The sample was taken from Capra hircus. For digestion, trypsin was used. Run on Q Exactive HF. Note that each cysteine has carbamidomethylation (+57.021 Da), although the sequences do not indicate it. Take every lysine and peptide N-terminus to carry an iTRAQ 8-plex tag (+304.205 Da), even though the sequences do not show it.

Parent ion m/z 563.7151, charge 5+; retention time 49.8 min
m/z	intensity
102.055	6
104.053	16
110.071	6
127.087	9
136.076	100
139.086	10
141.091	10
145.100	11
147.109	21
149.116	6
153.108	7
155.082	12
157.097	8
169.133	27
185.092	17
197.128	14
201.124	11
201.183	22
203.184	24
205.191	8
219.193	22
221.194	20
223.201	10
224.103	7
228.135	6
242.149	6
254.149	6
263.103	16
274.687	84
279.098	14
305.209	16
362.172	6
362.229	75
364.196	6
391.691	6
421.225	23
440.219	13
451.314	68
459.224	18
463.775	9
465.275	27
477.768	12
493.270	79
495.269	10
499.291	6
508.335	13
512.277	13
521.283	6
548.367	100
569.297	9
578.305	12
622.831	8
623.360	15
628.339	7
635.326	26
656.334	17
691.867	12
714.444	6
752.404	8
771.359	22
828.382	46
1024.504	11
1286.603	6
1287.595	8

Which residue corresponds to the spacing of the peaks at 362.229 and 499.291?
Here the gap is 137.062, a match for histidine (H) with its residue mass of 137.059.

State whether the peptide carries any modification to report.
Yes, modified as follows: deamidation on N19.

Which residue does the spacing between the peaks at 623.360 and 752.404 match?
Gap of 129.044 observed, consistent with residue mass 129.043 for glutamate (E).

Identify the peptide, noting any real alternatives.
GHLDNISNNLLIGAINVEN[Deamidated]GK, probability 99%

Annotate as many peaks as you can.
{"y1+ +K": 451.314, "y2+ +G": 508.335, "y3+ +N[Deamidated]": 623.360, "y4+ +E": 752.404, "b1+ +G": 362.229, "b2+ +H": 499.291, "b5++ +LDN": 421.225, "b6++ +I": 477.768, "b7++ +S": 521.283, "b8++ +N": 578.305, "b9++ +N": 635.326, "b10++ +L": 691.867, "b7-H2O++": 512.277, "b8-H2O++": 569.297, "int. IGA": 242.149, "E immonium": 102.055, "H immonium": 110.071, "cleaved tag": 305.209}

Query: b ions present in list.
b1, b2, b5, b6, b7, b8, b9 and b10.

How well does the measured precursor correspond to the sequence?
Error in ppm: -3.7 (calculated m/z 563.7172).

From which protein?
Aconitate hydratase, mitochondrial (A0A8C2P6S6), residues 573 to 593 (shared; other genes: 5).